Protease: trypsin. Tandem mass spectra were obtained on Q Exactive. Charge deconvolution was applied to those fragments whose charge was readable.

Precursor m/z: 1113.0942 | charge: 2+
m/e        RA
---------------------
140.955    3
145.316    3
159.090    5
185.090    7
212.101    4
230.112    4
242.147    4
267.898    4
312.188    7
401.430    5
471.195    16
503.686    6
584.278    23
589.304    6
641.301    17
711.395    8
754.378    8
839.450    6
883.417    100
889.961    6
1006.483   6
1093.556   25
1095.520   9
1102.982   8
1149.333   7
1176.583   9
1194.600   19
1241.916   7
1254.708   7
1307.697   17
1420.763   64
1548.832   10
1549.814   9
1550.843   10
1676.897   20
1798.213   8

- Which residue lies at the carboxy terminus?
  A, alanine.

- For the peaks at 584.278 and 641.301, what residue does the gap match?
  The spacing comes out at 57.023. That corresponds to glycine (G), residue mass 57.021.

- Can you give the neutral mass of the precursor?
  From (m/z − 1.00728) × 2 we get 2224.174 Da.

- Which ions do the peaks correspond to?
    471.195 b4
  584.278 b5
  641.301 b6
  754.378 b7
  883.417 b8
  1093.556 b10
  1194.600 b11
  1307.697 b12
  1420.763 b13
  1548.832 b14
  1676.897 b15
  242.147 y3-H2O
  1176.583 b11-H2O
  212.101 internal QT-H2O
  230.112 internal QT
  312.188 internal PIT

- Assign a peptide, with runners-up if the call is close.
  DFAHLGLEPITLLQQTTSGLA
Posterior probability: 99%

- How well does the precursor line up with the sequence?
  0.0 ppm, based on a calculated m/z of 1113.0943.

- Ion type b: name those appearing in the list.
  b4, b5, b6, b7, b8, b10, b11, b12, b13, b14 and b15.

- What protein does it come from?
  Serine/threonine-protein kinase/endoribonuclease IRE1 (ERN1, O75460), residues 657 to 677.